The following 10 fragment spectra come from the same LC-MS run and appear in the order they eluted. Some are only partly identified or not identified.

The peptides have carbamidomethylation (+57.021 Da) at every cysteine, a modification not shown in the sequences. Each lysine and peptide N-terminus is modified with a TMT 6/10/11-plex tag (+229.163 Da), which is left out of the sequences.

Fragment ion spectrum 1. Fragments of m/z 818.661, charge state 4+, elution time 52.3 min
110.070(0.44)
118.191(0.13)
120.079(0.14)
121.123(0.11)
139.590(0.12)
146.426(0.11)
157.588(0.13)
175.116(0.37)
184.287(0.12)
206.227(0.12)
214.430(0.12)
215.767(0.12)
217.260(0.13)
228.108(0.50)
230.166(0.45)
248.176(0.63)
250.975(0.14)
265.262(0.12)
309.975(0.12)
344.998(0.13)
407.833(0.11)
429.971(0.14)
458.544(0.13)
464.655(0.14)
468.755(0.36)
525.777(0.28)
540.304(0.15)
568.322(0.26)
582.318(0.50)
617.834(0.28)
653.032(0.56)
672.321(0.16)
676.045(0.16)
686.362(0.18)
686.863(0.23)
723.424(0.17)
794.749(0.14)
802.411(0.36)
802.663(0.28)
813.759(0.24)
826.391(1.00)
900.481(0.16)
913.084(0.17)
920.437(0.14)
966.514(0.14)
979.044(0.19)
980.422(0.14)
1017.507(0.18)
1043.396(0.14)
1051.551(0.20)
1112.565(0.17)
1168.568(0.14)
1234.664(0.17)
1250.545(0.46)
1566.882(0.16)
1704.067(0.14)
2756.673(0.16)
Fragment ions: no ion series assigned
Rank 1: none found
Observed mass: 3270.615 Da

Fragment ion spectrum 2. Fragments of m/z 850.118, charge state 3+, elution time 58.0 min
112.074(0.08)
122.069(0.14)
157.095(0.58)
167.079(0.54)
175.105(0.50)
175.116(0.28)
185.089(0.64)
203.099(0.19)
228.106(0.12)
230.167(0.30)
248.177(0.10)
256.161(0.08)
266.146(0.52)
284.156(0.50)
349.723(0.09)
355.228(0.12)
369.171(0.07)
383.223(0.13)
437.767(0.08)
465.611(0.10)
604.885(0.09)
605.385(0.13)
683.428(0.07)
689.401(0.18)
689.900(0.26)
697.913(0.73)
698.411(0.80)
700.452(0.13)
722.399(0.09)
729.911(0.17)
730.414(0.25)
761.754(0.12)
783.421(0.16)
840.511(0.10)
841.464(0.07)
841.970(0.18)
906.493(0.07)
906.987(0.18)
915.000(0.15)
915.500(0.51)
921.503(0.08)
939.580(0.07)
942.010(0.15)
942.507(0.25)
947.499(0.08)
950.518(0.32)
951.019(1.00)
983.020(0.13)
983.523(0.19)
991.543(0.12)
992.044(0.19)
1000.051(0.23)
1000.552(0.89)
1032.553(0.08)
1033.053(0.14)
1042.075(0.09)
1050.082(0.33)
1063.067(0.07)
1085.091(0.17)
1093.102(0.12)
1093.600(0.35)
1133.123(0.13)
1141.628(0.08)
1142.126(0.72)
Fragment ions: no ion series assigned
Rank 1: unassigned
Observed mass: 2547.332 Da

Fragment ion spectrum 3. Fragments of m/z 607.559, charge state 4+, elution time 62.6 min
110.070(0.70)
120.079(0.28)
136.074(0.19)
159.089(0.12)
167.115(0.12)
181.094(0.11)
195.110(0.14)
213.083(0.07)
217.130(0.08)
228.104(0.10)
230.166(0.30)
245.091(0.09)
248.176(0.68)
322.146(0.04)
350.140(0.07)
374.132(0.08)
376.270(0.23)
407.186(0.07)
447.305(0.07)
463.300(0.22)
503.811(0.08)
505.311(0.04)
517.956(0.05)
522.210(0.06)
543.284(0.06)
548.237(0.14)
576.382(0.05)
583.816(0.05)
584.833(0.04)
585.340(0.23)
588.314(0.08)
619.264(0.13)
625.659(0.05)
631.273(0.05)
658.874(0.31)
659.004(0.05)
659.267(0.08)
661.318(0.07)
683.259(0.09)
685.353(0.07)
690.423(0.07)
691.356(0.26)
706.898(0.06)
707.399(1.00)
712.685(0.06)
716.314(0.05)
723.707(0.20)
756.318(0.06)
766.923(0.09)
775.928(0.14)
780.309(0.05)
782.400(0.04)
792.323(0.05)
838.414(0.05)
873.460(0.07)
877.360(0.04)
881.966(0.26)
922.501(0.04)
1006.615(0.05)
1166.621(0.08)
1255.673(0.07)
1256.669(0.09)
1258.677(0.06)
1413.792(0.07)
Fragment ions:
- 376.270: y1 +K
- 447.305: y2 +A
- 1166.621: b5
- 583.816: b5^2
- 120.079: Imm-F
- 136.074: Imm-Y
- 159.089: Imm-W
Rank 1: KDYWDYFCACLAK
Confidence: 0.30
Observed mass: 2426.207 Da

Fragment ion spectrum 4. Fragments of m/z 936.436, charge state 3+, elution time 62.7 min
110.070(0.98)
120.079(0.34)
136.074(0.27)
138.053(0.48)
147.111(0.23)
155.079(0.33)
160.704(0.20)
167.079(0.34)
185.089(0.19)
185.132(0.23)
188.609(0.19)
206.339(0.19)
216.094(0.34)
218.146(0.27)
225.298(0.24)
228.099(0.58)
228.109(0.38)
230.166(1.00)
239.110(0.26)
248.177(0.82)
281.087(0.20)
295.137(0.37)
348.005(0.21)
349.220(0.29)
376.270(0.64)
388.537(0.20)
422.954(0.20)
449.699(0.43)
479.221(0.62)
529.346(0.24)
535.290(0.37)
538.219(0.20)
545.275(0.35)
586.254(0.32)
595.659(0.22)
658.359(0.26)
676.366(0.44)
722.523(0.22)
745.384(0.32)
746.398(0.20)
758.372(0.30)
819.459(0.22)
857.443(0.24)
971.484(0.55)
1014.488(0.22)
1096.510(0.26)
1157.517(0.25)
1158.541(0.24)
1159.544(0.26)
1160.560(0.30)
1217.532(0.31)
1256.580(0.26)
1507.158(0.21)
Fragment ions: no ion series assigned
Rank 1: no reliable match
Observed mass: 2806.286 Da

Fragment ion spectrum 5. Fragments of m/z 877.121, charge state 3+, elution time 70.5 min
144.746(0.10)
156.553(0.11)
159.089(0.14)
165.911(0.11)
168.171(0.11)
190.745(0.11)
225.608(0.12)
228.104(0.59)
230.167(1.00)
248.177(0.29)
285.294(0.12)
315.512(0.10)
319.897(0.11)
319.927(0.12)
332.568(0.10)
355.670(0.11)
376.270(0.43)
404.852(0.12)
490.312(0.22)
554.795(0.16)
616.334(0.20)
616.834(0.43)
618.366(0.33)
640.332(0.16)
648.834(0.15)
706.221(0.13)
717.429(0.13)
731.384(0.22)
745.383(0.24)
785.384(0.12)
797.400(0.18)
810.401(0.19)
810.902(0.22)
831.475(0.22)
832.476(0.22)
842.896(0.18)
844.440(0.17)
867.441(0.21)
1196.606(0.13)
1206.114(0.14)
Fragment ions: no ion series assigned
Rank 1: no confident match
Observed mass: 2628.341 Da

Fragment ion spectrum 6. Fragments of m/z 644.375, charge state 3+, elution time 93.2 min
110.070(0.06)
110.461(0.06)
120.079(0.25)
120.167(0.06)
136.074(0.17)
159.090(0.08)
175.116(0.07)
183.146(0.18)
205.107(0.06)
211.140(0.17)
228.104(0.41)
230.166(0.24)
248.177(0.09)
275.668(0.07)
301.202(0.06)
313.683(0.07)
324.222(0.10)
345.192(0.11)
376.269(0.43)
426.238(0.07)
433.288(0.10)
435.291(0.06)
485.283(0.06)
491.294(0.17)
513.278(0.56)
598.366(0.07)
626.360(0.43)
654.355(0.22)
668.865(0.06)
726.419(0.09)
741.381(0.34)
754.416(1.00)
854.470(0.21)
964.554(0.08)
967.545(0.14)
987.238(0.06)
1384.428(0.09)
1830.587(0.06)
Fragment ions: no ion series assigned
Rank 1: no confident match
Observed mass: 1930.103 Da

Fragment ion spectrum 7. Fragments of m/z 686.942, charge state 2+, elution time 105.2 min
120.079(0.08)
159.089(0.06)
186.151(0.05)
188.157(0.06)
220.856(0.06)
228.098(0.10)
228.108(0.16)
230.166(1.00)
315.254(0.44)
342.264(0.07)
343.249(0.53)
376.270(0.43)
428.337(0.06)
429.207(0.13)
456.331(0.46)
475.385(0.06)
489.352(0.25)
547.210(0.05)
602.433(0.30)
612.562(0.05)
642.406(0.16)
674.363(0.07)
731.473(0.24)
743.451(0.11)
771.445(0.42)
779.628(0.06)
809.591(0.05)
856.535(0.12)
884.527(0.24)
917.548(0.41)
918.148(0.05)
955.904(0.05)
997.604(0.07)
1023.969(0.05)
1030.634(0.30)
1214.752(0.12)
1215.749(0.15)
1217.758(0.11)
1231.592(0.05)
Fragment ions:
- 376.270: y1 +K
- 489.352: y2 +L
- 602.433: y3 +I
- 731.473: y4 +E
- 917.548: y5 +W
- 1030.634: y6 +I
- 343.249: b1 +L
- 456.331: b2 +I
- 642.406: b3 +W
- 771.445: b4 +E
- 884.527: b5 +I
- 997.604: b6 +L
- 315.254: a1
- 428.337: a2
- 743.451: a4
- 856.535: a5
- 429.207: internal IWE
- 159.089: Imm-W
- 230.166: intact tag
Rank 1: LIWEILK
Confidence: 0.60
Competing matches: IIWELIK 0.35
These differ only by I and L, which have the same mass.
Observed mass: 1371.869 Da

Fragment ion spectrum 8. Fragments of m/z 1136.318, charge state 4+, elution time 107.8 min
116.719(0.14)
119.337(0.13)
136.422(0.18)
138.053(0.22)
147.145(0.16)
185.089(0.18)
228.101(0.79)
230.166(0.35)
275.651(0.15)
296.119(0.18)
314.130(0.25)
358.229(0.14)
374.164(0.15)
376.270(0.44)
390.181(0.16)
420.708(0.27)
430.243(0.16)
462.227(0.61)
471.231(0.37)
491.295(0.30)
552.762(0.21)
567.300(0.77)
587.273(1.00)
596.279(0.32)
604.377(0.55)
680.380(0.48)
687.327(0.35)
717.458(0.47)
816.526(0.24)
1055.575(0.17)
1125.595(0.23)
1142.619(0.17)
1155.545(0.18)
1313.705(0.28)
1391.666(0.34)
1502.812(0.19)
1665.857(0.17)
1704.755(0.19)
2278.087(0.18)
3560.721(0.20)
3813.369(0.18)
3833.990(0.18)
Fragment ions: no ion series assigned
Rank 1: unassigned
Observed mass: 4541.243 Da

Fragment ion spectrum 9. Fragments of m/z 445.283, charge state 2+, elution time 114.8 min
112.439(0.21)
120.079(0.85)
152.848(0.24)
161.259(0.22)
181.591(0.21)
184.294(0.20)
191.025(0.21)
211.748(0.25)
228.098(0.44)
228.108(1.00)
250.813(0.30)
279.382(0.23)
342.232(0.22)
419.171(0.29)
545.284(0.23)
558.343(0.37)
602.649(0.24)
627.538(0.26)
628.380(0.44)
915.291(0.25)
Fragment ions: no ion series assigned
Rank 1: unassigned
Observed mass: 888.551 Da

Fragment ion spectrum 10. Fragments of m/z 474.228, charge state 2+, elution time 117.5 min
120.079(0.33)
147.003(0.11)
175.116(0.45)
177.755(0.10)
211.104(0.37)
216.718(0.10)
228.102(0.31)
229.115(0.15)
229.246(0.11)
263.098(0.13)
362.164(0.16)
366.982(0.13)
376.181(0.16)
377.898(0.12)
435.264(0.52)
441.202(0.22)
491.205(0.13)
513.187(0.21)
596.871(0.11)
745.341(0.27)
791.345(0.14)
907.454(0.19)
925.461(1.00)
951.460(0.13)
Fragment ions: no ion series assigned
Rank 1: no peptide assigned
Observed mass: 946.441 Da

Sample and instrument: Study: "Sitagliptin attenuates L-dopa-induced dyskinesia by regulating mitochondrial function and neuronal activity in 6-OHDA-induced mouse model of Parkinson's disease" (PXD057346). Species of origin: Mus musculus. Striatal proteins digested on S-Trap with trypsin/LysC, TMT 11-plex labelled, pooled, high-pH reversed-phase fractionated into 24 fractions; nanoLC on C18 with Orbitrap Exploris 240 plus FAIMS Pro (CV -45/-60), HCD MS/MS. The sample: run type: fraction series; material: striatum; mixed conditions: vehicle + L-dopa and sitagliptin + L-dopa; fraction: fraction 05. Protease used: trypsin. The instrument was Orbitrap Exploris 240, and the fragmentation method was HCD.